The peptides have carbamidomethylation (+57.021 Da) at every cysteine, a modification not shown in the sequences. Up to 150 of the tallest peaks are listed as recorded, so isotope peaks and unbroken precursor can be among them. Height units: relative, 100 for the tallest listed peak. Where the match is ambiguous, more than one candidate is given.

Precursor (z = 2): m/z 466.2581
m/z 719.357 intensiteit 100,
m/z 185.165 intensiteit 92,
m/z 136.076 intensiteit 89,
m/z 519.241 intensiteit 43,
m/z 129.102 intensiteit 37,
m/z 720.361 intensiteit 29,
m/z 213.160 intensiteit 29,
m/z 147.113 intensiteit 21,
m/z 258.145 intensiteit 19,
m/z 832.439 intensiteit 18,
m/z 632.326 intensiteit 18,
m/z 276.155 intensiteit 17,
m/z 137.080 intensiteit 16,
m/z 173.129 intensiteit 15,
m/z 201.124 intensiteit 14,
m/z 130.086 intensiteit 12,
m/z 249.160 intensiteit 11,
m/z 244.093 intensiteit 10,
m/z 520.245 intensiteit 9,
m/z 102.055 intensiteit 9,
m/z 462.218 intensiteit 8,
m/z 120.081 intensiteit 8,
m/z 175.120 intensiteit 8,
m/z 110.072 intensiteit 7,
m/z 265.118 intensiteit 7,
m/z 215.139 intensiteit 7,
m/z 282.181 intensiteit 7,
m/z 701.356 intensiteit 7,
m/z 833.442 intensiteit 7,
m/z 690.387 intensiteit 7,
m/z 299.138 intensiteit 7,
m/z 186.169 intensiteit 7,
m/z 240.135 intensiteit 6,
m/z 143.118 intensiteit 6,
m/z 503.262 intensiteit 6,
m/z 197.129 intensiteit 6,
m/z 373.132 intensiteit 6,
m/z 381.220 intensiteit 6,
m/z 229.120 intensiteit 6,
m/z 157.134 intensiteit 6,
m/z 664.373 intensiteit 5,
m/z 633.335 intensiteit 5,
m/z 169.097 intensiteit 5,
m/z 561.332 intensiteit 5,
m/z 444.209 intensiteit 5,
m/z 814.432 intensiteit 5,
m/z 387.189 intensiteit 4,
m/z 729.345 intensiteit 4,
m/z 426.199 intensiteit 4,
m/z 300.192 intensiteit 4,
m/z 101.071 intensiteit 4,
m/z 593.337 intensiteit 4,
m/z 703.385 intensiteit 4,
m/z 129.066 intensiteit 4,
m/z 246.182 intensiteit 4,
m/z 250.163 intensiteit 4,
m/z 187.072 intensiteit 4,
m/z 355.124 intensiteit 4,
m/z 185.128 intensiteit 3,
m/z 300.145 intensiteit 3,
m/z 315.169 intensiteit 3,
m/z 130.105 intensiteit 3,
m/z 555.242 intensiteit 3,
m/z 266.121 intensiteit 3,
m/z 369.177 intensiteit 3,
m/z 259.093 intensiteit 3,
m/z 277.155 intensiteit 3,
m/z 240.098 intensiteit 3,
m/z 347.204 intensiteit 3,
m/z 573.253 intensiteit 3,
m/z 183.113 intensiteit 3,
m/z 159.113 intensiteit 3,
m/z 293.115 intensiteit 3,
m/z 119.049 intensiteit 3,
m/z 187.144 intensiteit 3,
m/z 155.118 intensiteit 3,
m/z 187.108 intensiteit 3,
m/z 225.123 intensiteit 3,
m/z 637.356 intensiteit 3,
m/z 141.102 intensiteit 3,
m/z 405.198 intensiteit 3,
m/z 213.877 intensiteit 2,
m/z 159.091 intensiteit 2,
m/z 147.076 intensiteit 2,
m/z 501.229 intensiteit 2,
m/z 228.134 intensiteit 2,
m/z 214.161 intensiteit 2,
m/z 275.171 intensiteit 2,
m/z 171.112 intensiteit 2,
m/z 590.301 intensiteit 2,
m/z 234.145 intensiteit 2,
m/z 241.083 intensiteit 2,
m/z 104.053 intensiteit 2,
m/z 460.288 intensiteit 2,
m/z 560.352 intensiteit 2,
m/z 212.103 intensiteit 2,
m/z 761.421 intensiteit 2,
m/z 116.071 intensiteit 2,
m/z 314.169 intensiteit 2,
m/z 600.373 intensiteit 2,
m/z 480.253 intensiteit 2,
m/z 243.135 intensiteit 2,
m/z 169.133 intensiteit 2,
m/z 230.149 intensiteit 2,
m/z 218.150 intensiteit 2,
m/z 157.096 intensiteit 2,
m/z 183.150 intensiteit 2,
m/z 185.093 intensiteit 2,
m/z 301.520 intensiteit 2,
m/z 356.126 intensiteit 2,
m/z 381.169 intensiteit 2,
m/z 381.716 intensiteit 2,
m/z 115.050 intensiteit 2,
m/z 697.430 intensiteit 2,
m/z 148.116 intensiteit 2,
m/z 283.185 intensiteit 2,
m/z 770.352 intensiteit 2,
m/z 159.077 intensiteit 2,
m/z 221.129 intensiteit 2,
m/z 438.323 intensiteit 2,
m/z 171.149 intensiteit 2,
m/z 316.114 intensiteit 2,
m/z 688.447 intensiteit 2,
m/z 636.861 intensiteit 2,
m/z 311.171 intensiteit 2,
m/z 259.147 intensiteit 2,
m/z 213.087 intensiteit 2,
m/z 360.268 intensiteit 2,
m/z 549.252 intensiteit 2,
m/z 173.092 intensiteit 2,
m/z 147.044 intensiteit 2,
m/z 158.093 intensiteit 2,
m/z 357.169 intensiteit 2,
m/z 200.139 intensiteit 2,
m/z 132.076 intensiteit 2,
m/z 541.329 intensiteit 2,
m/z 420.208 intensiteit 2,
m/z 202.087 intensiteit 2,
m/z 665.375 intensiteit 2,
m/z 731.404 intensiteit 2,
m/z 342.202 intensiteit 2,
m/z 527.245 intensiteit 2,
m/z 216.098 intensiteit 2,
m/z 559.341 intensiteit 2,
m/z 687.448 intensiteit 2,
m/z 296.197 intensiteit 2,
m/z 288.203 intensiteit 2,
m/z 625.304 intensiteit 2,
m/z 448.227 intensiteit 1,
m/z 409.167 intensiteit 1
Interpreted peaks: 147.113 y1 +K | 276.155 y2 +E | 405.198 y3 +E | 462.218 y4 +G | 519.241 y5 +G | 632.326 y6 +L | 719.357 y7 +S | 832.439 y8 +L | 213.160 b2 +VL | 300.192 b3 +S | 129.102 y1-H2O | 130.086 y1-NH3 | 258.145 y2-H2O | 387.189 y3-H2O | 444.209 y4-H2O | 501.229 y5-H2O | 814.432 y8-H2O | 282.181 b3-H2O | 185.165 a2 | 115.050 internal GG | 143.118 internal LG-CO | 159.077 internal GE-CO | 171.112 internal LG | 173.129 internal LS-CO | 183.113 internal LS-H2O | 187.072 internal GE | 201.124 internal LS | 228.134 internal LGG | 241.083 internal EE-H2O | 244.093 internal GGE | 259.093 internal EE | 315.169 internal SLGG | 316.114 internal GEE | 102.055 imm E | 130.105 y1-H2O isotope | 148.116 y1 isotope | 186.169 a2 isotope | 214.161 b2 isotope | 259.147 y2-H2O isotope | 283.185 b3-H2O isotope | 520.245 y5 isotope | 633.335 y6 isotope | 720.361 y7 isotope | 833.442 y8 isotope
Likeliest peptide: VLSLGGEEK
Match confidence: 99%
Chemical formula: C40H70N10O15; Theoretical neutral mass: 930.5022 Da; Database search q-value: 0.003; Observed mass: 930.502 Da; Specificity: one end was not made by the enzyme; Order not shown by the fragments: none

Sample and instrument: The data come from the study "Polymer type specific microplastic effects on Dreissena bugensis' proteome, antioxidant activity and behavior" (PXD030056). Organism: Dreissena rostriformis bugensis. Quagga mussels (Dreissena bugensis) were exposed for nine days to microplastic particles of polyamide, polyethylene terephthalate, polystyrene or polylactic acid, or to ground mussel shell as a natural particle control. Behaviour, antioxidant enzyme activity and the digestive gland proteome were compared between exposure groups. Recorded for this sample: material: digestive gland. Peptides were produced with trypsin as the protease. Note that the instrument was Q Exactive HF-X.